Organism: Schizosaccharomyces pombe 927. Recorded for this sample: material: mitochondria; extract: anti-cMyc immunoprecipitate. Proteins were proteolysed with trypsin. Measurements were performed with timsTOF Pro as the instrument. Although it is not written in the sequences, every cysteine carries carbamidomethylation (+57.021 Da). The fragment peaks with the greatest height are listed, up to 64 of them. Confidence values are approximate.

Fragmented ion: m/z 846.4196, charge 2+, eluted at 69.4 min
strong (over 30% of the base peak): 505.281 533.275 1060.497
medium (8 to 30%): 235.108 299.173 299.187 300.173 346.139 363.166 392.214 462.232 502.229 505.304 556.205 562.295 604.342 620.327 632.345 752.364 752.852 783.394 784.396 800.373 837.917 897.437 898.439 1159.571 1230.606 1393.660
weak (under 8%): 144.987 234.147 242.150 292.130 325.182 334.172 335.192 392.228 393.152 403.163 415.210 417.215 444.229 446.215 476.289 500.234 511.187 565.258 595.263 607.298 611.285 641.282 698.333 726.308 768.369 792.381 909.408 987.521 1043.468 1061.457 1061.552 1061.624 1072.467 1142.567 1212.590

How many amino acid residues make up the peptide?
Residues: 15.

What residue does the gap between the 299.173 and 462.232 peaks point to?
A residue mass of 163.063, that of tyrosine (Y), matches the observed gap of 163.059.

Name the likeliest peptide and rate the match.
GLQYAVYNYDISASK, probability 99%

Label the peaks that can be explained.
234.147: y(2)+; 235.108: internal-YA; 242.150: internal-LQ; 292.130: internal-QY; 299.173: b(3)+; 363.166: internal-QYA; 392.214: y(4)+; 444.229: b(4)-H2O+; 462.232: b(4)+; 505.281: a(5)+; 505.304: y(5)+; 533.275: b(5)+; 556.205: internal-YNYD; 607.298: y(11)-NH3++; 620.327: y(6)+; 632.345: b(6)+; 752.364: y(13)-H2O++; 752.852: y(13)-NH3++; 783.394: y(7)+; 837.917: precursor-NH3++; 897.437: y(8)+; 1043.468: y(9)-NH3+; 1060.497: y(9)+; 1159.571: y(10)+; 1212.590: y(11)-H2O+; 1230.606: y(11)+; 1393.660: y(12)+

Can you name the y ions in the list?
y2, y4, y5, y6, y7, y8, y9, y10, y11 and y12.

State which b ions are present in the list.
b3, b4, b5 and b6.